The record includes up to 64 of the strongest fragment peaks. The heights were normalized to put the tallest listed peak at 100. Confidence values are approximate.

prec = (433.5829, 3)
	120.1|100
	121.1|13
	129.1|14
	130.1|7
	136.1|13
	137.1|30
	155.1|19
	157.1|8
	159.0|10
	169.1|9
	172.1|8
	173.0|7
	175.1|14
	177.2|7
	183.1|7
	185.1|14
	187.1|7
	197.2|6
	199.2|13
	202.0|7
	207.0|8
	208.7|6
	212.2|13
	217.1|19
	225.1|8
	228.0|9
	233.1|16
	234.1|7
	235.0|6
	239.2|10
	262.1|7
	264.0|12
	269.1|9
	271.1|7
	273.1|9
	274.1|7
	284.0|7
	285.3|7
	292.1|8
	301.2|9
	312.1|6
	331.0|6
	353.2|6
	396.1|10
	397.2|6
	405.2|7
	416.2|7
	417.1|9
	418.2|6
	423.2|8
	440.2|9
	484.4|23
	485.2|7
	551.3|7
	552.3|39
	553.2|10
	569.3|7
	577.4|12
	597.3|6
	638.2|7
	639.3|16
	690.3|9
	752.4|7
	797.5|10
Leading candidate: unknown
Measured neutral mass: 1297.727 Da

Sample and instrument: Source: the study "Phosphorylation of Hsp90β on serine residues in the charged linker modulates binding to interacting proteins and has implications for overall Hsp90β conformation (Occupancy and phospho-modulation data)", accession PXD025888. Species of origin: Homo sapiens. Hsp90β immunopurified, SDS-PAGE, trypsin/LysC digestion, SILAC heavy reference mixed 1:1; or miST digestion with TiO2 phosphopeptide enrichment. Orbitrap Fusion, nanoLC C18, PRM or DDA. Acquired on Orbitrap Fusion. MS2 resolution: low (0.5 m/z tolerance).